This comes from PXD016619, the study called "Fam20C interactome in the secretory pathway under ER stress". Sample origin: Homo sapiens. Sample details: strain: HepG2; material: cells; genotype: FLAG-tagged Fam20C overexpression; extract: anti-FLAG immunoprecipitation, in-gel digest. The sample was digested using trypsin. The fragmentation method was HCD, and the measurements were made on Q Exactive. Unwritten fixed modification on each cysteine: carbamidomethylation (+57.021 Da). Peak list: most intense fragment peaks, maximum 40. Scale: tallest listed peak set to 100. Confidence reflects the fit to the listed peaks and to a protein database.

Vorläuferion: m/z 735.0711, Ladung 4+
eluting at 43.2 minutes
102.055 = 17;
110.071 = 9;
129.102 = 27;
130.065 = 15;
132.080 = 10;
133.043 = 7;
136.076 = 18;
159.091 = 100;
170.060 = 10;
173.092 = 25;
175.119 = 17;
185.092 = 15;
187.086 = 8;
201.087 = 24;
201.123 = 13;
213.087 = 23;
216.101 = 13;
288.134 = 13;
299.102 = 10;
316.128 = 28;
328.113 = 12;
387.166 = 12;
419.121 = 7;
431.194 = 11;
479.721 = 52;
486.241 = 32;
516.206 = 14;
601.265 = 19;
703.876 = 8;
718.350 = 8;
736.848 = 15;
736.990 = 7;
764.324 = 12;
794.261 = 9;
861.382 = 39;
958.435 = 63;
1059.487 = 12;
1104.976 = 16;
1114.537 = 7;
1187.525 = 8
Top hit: AEWEVDPDYCEEVKQTPPYDSSHR [90%]
Modifications: only the fixed ones | Theoretical neutral mass: 2936.2559 Da | Error: -0.2 ppm | Share of listed intensity explained: 78% | Backbone bonds with an ion: 11 of 23 | Protein match: Extracellular serine/threonine protein kinase FAM20C (FAM20C, Q8IXL6) | Protein positions: 417-440 | Organism: Homo sapiens | Order taken from the database: A1-E2, V5-K14, S21-H23
Assigned peaks: {"102.055": "imm. E", "110.071": "imm. H", "133.043": "imm. C(cam)", "136.076": "imm. Y", "159.091": "imm. W", "173.092": "a2", "175.119": "y1", "185.092": "internal DP-CO", "201.087": "b2", "213.087": "internal DP", "288.134": "internal EW-CO", "316.128": "internal EW", "328.113": "internal DPD", "387.166": "b3", "419.121": "internal CEE", "431.194": "y7^2", "479.721": "y8^2", "486.241": "y4", "516.206": "b4", "601.265": "y5", "764.324": "y6", "794.261": "internal PDYCEE", "861.382": "y7", "958.435": "y8", "1059.487": "y9", "1187.525": "y10"}